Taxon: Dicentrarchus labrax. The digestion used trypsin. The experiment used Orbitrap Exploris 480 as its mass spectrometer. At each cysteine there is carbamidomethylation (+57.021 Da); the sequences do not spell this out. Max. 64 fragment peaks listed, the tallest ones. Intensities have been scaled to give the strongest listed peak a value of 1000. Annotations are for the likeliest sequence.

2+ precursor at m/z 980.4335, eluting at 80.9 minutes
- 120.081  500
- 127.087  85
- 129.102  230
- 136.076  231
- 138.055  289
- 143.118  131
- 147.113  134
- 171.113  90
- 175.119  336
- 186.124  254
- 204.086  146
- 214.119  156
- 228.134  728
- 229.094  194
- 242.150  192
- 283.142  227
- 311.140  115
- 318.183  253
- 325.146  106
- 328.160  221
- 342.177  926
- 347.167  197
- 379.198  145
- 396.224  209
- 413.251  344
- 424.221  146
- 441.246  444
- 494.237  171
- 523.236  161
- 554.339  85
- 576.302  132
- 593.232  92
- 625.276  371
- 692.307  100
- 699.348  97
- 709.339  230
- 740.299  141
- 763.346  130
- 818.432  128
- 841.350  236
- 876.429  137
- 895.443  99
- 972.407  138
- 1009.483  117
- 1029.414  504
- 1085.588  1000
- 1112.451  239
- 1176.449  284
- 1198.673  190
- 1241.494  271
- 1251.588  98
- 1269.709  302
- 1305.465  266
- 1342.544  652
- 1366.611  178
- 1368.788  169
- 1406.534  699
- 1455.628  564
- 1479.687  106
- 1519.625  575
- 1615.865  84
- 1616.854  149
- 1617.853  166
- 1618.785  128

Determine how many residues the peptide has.
17 residues in total.

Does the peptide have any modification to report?
Yes, report oxidation on M8.

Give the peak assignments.
175.119: y1+ | 347.167: y3+ | 494.237: y4+ | 625.276: y5+ | 740.299: y6+ | 841.350: y7+ | 1029.414: y9+ | 1176.449: y10+ | 1406.534: y12+ | 1519.625: y13+ | 228.134: b2+ | 342.177: b3+ | 441.246: b4+ | 1112.451: y10-CH4SO+ | 1241.494: y11-CH4SO+ | 1342.544: y12-CH4SO+ | 1455.628: y13-CH4SO+ | 424.221: b4-NH3+ | 413.251: a4+ | 186.124: int(NV-CO) | 214.119: int(NV) | 229.094: int(NN) | 328.160: int(NNV) | 120.081: Imm-F

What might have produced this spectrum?
LNNVLTEM(+15.99)GMTDMFGDR
How sure: firm
Probably mixed in: GIFYLDNQNSVSVNMMK, charge 2, m/z 980.47; its peaks: 147.113: y1+ | 171.113: b2+ | 318.183: b3+ | 523.236: y4+ | 709.339: y6+ | 895.443: y8+ | 1009.483: y9+ | 1251.588: y11+ | 1366.611: y12+ | 1479.687: y13+